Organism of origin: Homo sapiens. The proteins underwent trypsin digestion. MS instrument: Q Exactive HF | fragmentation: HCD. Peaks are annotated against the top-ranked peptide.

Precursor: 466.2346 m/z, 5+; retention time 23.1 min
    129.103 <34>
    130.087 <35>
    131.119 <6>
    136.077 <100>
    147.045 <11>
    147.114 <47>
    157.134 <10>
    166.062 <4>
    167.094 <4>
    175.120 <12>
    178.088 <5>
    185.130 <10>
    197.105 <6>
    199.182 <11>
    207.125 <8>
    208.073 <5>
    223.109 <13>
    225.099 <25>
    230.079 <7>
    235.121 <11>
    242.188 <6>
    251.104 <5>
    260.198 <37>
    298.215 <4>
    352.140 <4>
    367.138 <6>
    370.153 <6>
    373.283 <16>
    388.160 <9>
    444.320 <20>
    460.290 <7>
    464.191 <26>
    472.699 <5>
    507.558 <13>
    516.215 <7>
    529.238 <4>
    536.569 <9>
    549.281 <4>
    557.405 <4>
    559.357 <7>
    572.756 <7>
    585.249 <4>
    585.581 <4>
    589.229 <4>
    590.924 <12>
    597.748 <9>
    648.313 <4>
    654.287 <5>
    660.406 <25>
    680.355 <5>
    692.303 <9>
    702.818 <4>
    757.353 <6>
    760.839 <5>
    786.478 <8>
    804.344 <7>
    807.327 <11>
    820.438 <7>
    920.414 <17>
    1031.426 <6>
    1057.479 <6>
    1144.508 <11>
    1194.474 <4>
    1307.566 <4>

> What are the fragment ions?
147.114 → y1
260.198 → y2
373.283 → y3
444.320 → y4
557.405 → y5
786.478 → y7
251.104 → b2
388.160 → b3
597.748 → b9 2+
1307.566 → b10
654.287 → b10 2+
702.818 → b11 2+
590.924 → b14 3+
129.103 → y1-H2O
130.087 → y1-NH3
242.188 → y2-H2O
370.153 → b3-H2O
589.229 → b9-NH3 2+
223.109 → a2
157.134 → IA-CO internal
185.130 → IA internal
197.105 → SH-CO internal
207.125 → PH-CO internal
225.099 → SH internal
230.079 → ND internal
235.121 → PH internal
298.215 → IAL internal
367.138 → HND internal
464.191 → PHND internal
648.313 → PHNDIA internal
136.077 → imm(Y)

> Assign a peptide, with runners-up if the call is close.
YSHYNERDEIPHNDIALLK
Conf.: very high

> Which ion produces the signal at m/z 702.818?
The signal at m/z 702.818 corresponds to b11 2+, namely the first 11 residues (YSHYNERDEIP), charge 2+.

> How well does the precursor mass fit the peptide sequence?
The calculated value is m/z 466.2341, and the resulting error is +1.0 ppm.

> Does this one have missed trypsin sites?
The enzyme failed to cut after R7, giving a count of 1.

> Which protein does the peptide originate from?
Factor VII-activating protease (HABP2, Q14520), residues 398 to 416.